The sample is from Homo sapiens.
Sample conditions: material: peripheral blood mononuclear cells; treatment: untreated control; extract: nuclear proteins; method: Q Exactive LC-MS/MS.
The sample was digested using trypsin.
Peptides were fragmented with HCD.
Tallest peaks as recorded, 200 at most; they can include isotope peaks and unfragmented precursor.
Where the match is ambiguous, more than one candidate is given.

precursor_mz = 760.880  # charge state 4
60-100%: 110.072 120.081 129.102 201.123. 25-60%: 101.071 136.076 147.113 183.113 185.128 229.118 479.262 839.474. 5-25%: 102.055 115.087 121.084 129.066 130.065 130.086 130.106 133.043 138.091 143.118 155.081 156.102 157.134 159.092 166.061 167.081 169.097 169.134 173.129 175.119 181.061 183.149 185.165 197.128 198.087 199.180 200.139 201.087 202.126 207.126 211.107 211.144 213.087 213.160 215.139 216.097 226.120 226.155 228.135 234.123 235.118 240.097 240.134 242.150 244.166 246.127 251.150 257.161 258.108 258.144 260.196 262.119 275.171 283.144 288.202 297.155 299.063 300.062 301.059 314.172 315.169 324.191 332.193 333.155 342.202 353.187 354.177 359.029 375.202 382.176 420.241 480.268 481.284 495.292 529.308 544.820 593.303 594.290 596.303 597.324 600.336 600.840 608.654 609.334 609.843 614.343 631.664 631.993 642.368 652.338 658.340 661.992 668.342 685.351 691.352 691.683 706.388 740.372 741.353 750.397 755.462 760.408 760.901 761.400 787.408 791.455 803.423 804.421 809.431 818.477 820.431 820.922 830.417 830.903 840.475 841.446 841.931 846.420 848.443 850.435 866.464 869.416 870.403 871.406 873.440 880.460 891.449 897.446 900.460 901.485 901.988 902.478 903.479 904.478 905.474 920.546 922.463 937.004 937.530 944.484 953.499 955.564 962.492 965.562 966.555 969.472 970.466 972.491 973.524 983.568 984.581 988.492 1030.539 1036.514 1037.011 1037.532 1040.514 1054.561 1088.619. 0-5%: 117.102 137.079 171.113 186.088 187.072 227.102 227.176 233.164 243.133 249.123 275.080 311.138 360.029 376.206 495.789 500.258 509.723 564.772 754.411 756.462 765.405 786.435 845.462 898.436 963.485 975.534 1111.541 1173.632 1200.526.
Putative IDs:
1. EVLAGRPLFPHVLC[Carbamidomethyl]HNC[Carbamidomethyl]AVEFN[Deamidated]FGQK (90%)
Mods: carbamidomethylation on C14, carbamidomethylation on C17 and deamidation on N22
Explained intensity: 40%
Cleavages seen: 14 of 25
Source protein: Heterogeneous nuclear ribonucleoprotein U (HNRNPU, Q00839)
Species: Homo sapiens
Measured neutral mass: 3039.491 Da
Residues whose order the peaks leave open: E1-V2, A4-F9, P10-H11, V12-N16
Peak identities: 147.11 y1, 275.17 y2, 138.09 y2 2+, 332.19 y3, 479.26 y4, 240.13 y4 2+, 594.29 y5, 741.35 y6, 870.40 y7, 969.47 y8, 1040.51 y9, 1200.53 y10, 229.12 b2, 342.20 b3, 983.57 b9, 609.33 b11 2+, 1036.51 b18 2+, 691.35 b18 3+, 129.10 y1-H2O, 130.09 y1-NH3, 257.16 y2-H2O, 258.14 y2-NH3, 315.17 y3-NH3, 211.11 b2-H2O, 324.19 b3-H2O, 706.39 b7-NH3, 818.48 b8-H2O, 965.56 b9-H2O, 600.34 b11-H2O 2+, 786.44 b14-H2O 2+, 102.06 a1, 201.12 a2, 242.15 internal LAG, 333.16 internal FGQ, 101.07 immonium Q, 110.07 immonium H, 120.08 immonium F, 133.04 immonium C(cam), 121.08 immonium F M+1, 130.11 y1-H2O M+1, 202.13 a2 M+1, 480.27 y4 M+1, 600.84 b11-H2O 2+ M+1, 691.68 b18 3+ M+1, 871.41 y7 M+1, 1037.01 b18 2+ M+1